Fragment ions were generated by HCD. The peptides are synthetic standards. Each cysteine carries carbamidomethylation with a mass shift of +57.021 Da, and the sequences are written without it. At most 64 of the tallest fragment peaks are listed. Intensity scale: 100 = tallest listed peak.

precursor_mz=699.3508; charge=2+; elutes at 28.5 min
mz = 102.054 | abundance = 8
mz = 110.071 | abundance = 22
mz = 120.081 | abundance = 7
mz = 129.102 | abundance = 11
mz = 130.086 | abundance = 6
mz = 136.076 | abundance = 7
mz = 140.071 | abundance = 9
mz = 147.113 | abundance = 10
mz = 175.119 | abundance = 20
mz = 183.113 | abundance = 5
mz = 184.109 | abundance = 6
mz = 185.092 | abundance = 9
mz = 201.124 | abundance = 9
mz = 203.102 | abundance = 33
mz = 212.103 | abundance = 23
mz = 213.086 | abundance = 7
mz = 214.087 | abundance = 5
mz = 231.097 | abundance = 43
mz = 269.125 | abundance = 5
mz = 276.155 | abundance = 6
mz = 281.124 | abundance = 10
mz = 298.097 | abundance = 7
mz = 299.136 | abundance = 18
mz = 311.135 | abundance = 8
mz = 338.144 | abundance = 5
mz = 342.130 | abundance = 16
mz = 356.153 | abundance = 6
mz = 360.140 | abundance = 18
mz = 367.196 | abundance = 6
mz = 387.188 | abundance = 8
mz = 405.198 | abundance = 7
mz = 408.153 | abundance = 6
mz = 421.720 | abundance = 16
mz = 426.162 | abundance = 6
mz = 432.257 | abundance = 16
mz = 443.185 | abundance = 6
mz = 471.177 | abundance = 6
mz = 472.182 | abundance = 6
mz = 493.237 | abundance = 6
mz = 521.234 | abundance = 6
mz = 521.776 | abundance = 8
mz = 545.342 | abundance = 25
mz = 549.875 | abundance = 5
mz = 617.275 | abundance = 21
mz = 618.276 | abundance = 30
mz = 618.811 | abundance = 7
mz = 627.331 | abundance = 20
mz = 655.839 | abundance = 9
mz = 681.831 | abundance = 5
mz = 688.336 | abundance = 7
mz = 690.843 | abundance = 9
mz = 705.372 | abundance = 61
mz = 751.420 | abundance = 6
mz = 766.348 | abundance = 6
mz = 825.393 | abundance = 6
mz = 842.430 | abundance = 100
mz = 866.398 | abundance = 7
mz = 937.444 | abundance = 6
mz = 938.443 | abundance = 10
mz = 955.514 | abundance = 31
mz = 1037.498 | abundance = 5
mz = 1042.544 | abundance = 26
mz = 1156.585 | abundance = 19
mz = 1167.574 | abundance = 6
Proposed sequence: SGPNSLHCLGSLR
Assignment confidence: 0.99
Modified residues: only the fixed ones | Chemical formula: C57H96N20O19S | Calculated monoisotopic mass: 1396.6881 Da
Annotation: 110.07 immonium H, 175.12 y1, 183.11 internal SL-H2O, 184.11 internal PN-CO, 201.12 internal SL, 212.10 internal PN, 269.13 internal GPN, 281.12 internal PNS-H2O, 298.10 internal HC, 299.14 internal PNS, 338.14 b4-H2O, 356.15 b4, 421.72 y7^2, 426.16 b5-NH3, 432.26 y4, 443.19 b5, 521.78 y9^2, 545.34 y5, 618.81 y11-NH3^2, 627.33 y11^2, 655.84 y12^2, 688.34 y6-NH3, 690.84 parent-NH3^2, 705.37 y6, 825.39 y7-NH3, 842.43 y7, 955.51 y8, 1042.54 y9, 1156.59 y10